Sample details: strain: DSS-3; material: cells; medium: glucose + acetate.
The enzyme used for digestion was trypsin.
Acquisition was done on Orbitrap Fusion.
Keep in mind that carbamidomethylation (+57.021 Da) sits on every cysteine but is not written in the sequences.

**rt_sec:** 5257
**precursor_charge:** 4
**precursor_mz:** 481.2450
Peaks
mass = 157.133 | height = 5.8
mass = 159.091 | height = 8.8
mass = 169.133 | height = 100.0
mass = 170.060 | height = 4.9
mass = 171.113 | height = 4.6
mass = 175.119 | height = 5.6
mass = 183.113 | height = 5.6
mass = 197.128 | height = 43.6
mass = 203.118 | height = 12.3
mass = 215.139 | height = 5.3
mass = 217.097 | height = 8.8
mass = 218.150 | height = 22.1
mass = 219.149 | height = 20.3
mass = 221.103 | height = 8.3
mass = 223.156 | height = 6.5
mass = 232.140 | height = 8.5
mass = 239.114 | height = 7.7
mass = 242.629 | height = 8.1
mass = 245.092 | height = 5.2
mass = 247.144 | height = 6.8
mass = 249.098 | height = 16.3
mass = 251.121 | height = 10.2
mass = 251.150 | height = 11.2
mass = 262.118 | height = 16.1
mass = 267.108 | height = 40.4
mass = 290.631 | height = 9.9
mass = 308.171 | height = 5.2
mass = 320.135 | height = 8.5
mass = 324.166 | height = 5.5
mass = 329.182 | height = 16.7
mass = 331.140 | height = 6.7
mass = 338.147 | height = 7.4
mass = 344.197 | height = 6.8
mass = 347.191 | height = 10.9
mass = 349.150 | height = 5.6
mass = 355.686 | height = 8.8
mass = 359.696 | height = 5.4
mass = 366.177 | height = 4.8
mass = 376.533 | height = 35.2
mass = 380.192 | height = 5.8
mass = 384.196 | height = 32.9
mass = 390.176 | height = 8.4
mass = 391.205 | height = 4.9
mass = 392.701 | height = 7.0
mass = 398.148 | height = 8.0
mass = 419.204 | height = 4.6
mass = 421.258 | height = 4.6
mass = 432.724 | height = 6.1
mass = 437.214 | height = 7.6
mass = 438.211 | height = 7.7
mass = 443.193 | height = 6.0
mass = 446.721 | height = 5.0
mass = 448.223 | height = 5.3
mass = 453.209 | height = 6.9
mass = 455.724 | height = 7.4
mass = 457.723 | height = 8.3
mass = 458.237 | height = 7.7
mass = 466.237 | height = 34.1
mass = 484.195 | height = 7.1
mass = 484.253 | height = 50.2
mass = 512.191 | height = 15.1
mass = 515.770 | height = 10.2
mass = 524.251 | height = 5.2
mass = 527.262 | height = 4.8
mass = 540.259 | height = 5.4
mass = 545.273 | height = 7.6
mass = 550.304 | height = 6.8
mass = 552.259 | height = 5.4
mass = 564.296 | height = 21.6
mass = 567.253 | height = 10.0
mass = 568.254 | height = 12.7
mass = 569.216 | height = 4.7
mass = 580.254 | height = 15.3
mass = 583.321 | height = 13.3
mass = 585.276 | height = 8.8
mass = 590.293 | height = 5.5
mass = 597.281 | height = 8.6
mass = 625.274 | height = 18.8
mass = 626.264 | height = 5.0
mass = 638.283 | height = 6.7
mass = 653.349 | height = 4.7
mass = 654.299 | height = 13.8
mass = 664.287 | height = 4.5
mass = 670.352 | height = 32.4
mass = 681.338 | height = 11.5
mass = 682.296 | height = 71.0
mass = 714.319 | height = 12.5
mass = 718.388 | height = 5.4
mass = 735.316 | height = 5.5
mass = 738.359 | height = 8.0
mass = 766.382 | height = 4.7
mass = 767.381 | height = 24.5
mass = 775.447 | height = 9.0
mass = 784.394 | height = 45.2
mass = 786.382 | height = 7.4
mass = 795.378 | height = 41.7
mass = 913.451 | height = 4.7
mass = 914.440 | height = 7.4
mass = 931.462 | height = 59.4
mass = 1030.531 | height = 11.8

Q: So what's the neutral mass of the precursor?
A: The expression (m/z − 1.00728) × 4 evaluates to 1920.951 Da.

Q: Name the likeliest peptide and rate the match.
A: GGMEHLGLPVFNSVHEAK
Reliability: 0.99
Other contenders: none

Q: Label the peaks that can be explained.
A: 169.13 = int PV-CO, 682.30 = b7, 931.46 = y8, 484.25 = y4, 784.39 = y7, 197.13 = int PV, 795.38 = b8, 267.11 = int EH, 376.53 = y10+++, 466.24 = y8++, 670.35 = y6, 218.15 = y2, 564.30 = y10++, 219.15 = int VF-CO, 625.27 = b6, 329.18 = y3-H2O, 249.10 = int EH-H2O, 262.12 = int FN, 512.19 = b5, 654.30 = a7, 583.32 = y5, 1030.53 = y9, 251.15 = int HL, 347.19 = y3, 515.77 = y9++, 597.28 = a6, 320.14 = int HEA-H2O, 457.72 = y8-NH3++, 242.63 = y4++, 398.15 = int MEH, 458.24 = int PVFN, 438.21 = int NSVH, 239.11 = int EH-CO, 437.21 = int EHLG, 545.27 = int PVFNS, 338.15 = int HEA, 914.44 = y8-NH3, 484.20 = a5, 392.70 = y7++, 453.21 = int SVHE, 247.14 = int VF, 344.20 = int PVF, 331.14 = int FNS-H2O, 223.16 = int HL-CO, 380.19 = int EHL, 349.15 = int FNS, 324.17 = int SVH, 308.17 = int HLG, 446.72 = b9++, 366.18 = int VHE, 913.45 = y8-H2O, 766.38 = y7-H2O, 421.26 = int HLGL, 171.11 = int LG, 664.29 = b7-H2O

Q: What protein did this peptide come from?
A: Succinate--CoA ligase [ADP-forming] subunit alpha (sucD, Q5LXC5, Ruegeria pomeroyi), residues 44 to 61.

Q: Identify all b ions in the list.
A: b5, b6, b7, b8 and b9.